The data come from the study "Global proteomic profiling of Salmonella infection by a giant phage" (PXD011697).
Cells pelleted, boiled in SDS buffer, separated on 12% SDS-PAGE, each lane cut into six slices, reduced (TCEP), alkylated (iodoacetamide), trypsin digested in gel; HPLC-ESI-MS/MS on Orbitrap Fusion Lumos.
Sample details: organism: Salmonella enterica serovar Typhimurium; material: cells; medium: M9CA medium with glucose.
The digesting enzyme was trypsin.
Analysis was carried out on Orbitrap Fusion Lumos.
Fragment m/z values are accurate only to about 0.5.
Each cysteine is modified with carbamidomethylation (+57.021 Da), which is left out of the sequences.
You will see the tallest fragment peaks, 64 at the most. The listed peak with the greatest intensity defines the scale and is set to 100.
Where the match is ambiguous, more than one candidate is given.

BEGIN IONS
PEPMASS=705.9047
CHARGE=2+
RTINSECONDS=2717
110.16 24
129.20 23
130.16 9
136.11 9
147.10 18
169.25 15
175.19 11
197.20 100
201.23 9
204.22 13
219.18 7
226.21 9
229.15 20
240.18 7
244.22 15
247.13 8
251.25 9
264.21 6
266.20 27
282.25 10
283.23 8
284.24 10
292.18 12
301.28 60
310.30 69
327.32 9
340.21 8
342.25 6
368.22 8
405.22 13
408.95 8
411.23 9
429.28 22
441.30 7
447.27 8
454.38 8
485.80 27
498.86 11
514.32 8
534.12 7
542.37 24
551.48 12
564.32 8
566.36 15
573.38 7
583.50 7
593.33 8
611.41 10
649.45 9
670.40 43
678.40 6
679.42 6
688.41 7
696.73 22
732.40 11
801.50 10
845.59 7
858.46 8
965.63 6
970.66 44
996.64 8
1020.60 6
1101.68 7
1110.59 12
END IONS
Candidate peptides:
1. [Delta:H(2)C(2)]-IGIMPGHIHKPGK, favoured
Observed mass: 1409.795 Da
Ions assigned:
y(1)	147.10
y(2)	204.22
y(3)	301.28
y(4)	429.28
y(5)	566.36
y(6)	679.42
y(6)++	340.21
y(7)++	408.95
y(9)	970.66
y(9)++	485.80
y(10)	1101.68
y(10)++	551.48
b(2)	197.20
b(3)	310.30
b(4)	441.30
b(7)	732.40
b(8)	845.59
b(10)	1110.59
y(1)-H2O	129.20
y(3)-NH3	284.24
y(4)-H2O	411.23
b(3)-H2O	292.18
a(2)	169.25
a(3)	282.25
imm. H	110.16